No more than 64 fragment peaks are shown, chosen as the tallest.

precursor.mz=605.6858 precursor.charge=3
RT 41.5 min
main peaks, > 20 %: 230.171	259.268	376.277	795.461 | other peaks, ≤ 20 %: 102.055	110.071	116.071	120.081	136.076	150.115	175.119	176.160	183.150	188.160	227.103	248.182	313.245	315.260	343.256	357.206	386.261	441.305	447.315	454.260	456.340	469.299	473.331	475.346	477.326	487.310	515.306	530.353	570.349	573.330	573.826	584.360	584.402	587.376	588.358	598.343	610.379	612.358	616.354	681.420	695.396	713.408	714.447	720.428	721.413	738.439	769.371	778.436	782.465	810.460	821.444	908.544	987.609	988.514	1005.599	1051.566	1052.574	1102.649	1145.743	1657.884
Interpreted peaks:
mz,ion
376.277,y1+ +K[+229.1629]
447.315,y2+ +A
610.379,y3+ +Y
738.439,y4+ +Q
795.461,y5+ +G
908.544,y6+ +I
1005.599,y7+ +P
1102.649,y8+ +P
487.310,b2+ +EK[+229.1629]
616.354,b3+ +E
713.408,b4+ +P
357.206,b4++
810.460,b5+ +P
454.260,b6++ +P
720.428,y4-H2O+
721.413,y4-NH3+
778.436,y5-NH3+
469.299,b2-H2O+
598.343,b3-H2O+
695.396,b4-H2O+
102.055,a1+
588.358,a3+
782.465,a5+
227.103,internal EP
584.360,internal K[+229.1629]EP
681.420,internal K[+229.1629]EPP
136.076,immonium Y
230.171,tag ion
Best hit: EK[+229.1629]EPPPIGQYAK[+229.1629] (confidence 0.99)
Mods: a TMT 6/10/11-plex tag on K2 and a TMT 6/10/11-plex tag on K12
Elemental formula: C78[13C]8H137N17[15N]2O23
Monoisotopic mass: 1814.0344 Da
Mass error: +0.7 ppm
Share of listed intensity explained: 51%
Bond coverage: 10 of 11
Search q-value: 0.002
Neutral mass: 1814.036 Da

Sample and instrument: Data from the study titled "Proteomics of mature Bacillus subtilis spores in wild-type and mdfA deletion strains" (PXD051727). Species of origin: Bacillus subtilis PY79. Recorded for this sample: strain: PY79; material: mature spores; extract: high pH reversed-phase peptide fraction; fraction: 3. The proteins underwent trypsin digestion. The instrument was Orbitrap Fusion.